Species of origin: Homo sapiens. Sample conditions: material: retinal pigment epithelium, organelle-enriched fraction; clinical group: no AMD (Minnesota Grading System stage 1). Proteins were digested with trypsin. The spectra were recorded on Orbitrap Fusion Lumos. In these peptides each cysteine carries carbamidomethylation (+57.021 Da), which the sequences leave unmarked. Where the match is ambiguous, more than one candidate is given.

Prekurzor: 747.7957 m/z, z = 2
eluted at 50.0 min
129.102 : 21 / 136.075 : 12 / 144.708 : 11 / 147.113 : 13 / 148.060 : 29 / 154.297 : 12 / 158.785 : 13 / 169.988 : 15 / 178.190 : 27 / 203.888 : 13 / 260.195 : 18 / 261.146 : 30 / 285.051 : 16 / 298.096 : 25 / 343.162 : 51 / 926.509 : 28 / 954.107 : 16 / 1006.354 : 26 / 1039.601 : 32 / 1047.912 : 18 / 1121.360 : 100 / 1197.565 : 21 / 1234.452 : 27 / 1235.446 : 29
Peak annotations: 136.08 = imm. Y; 148.06 = y1; 261.15 = y2; 1006.35 = b9; 1121.36 = b10; 1234.45 = b11; 1235.45 = b11 13C
Suggested sequence: SGYHDDSDEDLLE 90%
Modifications: none | Elemental formula: C61H87N15O29 | Calculated mass: 1493.5794 Da | Bonds covered: 4 of 12 | Protein match: Sortilin (SORT1, Q99523) | Position in protein: 819-831 | Measured neutral mass: 1493.577 Da | Stretches of unproven order: S1-E9